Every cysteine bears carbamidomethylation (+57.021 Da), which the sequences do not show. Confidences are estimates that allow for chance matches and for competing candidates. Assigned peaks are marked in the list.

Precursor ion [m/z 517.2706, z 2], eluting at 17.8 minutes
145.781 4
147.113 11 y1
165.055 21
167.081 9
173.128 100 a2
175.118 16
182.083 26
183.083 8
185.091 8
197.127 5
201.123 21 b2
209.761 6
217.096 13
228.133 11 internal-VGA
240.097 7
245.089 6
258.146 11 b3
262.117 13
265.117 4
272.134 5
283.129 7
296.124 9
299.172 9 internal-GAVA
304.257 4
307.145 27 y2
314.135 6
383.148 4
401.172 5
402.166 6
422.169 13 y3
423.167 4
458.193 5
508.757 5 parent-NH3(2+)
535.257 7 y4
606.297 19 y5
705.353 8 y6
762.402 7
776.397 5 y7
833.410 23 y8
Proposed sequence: TVGAVALDCK (prob. 99%)
Mods: only the fixed ones
Elemental formula: C43H76N12O15S
Calculated mass: 1032.5274 Da
Bonds covered: 8 of 9
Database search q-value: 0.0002
From protein: Isoaspartyl peptidase/L-asparaginase (ASRGL1, Q7L266)
Residues: 168-177
Precursor neutral mass: 1032.527 Da
Order not shown by the fragments: T1-V2

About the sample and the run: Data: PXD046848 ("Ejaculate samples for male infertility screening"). Derived from Homo sapiens. Conditions of this sample: material: whole ejaculate; clinical group: healthy normozoospermic fertile. The peptides come from proteins digested with trypsin. Data were collected on Q Exactive HF.